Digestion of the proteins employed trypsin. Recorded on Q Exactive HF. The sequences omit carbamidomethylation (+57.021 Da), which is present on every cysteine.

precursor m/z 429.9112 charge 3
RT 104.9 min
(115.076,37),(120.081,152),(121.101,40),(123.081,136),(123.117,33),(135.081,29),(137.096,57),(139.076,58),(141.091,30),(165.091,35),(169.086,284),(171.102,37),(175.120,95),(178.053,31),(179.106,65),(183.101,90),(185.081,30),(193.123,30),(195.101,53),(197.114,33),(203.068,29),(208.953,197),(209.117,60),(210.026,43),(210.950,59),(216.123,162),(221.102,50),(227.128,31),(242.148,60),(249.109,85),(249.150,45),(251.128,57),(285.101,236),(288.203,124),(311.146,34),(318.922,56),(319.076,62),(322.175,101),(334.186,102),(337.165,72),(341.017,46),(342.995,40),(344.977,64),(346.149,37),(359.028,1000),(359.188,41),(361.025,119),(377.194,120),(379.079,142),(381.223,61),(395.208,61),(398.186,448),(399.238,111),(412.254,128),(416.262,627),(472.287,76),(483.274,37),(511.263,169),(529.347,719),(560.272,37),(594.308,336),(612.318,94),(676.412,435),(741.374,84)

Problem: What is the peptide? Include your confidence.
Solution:
1. M[Oxidation]HLITFLQLR | 99%

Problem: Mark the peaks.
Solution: 120.081: imm F, 175.120: y1, 221.102: b2-CH4SO, 285.101: b2, 288.203: y2, 334.186: b3-CH4SO, 398.186: b3, 399.238: y3-NH3, 416.262: y3, 529.347: y4, 594.308: b5-H2O, 612.318: b5, 676.412: y5, 741.374: b6-H2O

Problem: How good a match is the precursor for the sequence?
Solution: theoretical_mz=429.9129; error=-4.0 ppm.

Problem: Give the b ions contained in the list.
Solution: b2, b3 and b5.

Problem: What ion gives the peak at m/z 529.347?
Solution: m/z 529.347 = y4; the last 4 residues (LQLR), charge 1+.

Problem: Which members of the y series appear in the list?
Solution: y1, y2, y3, y4 and y5.